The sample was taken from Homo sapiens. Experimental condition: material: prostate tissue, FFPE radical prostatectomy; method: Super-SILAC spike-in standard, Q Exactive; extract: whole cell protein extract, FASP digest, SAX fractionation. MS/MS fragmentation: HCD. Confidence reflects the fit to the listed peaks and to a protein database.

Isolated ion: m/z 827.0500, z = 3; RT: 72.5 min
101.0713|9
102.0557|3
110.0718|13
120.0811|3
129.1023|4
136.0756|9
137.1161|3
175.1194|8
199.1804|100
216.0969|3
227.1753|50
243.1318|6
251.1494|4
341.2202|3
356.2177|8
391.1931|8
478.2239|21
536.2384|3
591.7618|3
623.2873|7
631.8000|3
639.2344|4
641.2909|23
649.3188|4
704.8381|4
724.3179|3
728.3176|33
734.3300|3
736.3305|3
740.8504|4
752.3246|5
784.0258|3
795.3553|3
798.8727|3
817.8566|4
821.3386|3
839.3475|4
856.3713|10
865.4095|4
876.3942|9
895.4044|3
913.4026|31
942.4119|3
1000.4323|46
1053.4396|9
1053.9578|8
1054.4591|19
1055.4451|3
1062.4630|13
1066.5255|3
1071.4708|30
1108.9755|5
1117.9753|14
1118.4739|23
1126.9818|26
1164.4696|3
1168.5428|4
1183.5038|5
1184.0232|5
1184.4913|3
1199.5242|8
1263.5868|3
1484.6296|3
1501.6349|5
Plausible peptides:
- LLEGEDAHLSSQQASGQSYSSRE, probability 0.99
Monoisotopic mass: 2478.1259 Da; Observed mass: 2478.128 Da; Residues whose order the peaks leave open: G4-A7, S10-Q12, S21-E23
Peak labels: 101.0713 is imm Q | 102.0557 is imm E | 110.0718 is imm H | 136.0756 is imm Y | 199.1804 is a2 | 216.0969 is internal SQ | 227.1753 is b2 | 243.1318 is internal LE | 251.1494 is internal HL | 356.2177 is b3 | 391.1931 is y3 | 478.2239 is y4 | 536.2384 is y10 2+ | 591.7618 is y11-NH3 2+ | 623.2873 is y5-H2O | 631.8000 is b12-H2O 2+ | 641.2909 is y5 | 704.8381 is b13 2+ | 728.3176 is y6 | 798.8727 is y15-H2O 2+ | 839.3475 is y7-NH3 | 856.3713 is y7 | 865.4095 is b8 | 876.3942 is y16 2+ | 895.4044 is y8-H2O | 913.4026 is y8 | 1000.4323 is y9 | 1053.9578 is y20-NH3 2+ | 1054.4591 is y10-NH3 | 1062.4630 is y20 2+ | 1071.4708 is y10 | 1117.9753 is y21-H2O 2+ | 1118.4739 is y21-NH3 2+ | 1126.9818 is y21 2+ | 1199.5242 is y11 | 1263.5868 is b12-NH3 | 1484.6296 is y14-NH3 | 1501.6349 is y14